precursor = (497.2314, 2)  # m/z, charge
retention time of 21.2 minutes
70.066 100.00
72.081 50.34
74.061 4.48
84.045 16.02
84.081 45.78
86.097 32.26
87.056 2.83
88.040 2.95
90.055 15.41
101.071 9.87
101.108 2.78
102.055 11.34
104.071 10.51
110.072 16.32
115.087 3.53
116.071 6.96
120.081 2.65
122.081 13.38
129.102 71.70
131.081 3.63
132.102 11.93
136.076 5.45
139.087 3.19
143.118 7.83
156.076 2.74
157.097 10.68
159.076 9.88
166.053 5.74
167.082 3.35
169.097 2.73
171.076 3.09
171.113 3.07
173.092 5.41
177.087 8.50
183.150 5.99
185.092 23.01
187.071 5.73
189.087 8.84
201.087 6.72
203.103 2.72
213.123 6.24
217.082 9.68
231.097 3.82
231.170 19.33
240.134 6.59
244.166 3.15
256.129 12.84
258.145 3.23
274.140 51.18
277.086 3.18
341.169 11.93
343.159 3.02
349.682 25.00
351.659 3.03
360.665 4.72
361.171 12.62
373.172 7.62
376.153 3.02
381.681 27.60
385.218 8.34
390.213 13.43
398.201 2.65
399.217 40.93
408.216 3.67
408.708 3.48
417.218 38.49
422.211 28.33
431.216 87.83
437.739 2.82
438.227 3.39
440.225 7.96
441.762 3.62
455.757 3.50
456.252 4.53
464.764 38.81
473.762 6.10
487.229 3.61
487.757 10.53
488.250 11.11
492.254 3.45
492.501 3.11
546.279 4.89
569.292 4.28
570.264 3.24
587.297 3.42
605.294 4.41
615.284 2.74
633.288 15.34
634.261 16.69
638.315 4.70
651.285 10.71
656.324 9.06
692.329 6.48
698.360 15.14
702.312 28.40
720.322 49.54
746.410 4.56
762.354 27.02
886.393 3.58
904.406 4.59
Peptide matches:
- KEM[Oxidation]EVSPSA	99%
Mods: oxidation on M3
Precursor error: -0.2 ppm
Matched intensity: 37%
Species: Homo sapiens
Interpreted peaks: {"y1": 90.055, "y2": 177.087, "y3": 274.140, "y4": 361.171, "b2": 258.145, "b5": 633.288, "b6": 720.322, "b6 2+": 360.665, "b8": 904.406, "y2-H2O": 159.076, "y3-H2O": 256.129, "y4-H2O": 343.159, "b2-H2O": 240.134, "b5-CH4SO": 569.292, "b5-H2O": 615.284, "b6-CH4SO": 656.324, "b6-H2O": 702.312, "b6-H2O 2+": 351.659, "b8-H2O": 886.393, "a1": 101.108, "a5": 605.294, "a6": 692.329, "internal-M[Oxidation]EV": 376.153, "P immonium": 70.066, "V immonium": 72.081, "E-H2O immonium": 84.045, "K-NH3 immonium": 84.081, "E immonium": 102.055}

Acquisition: Organism: Homo sapiens. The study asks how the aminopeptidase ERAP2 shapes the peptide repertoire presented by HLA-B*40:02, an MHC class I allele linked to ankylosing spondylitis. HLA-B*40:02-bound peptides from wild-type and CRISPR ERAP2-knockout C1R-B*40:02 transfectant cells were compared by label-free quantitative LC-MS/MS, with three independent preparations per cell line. Sample conditions: strain: HMy2.C1R transfected with HLA-B*40:02; material: B lymphoblastoid cells; extract: HLA class I-bound peptides (W6/32 immunoaffinity, acid elution). Was there a digestion step? No, the peptides were measured without protease treatment. Instrument: Q Exactive (fragmentation by HCD).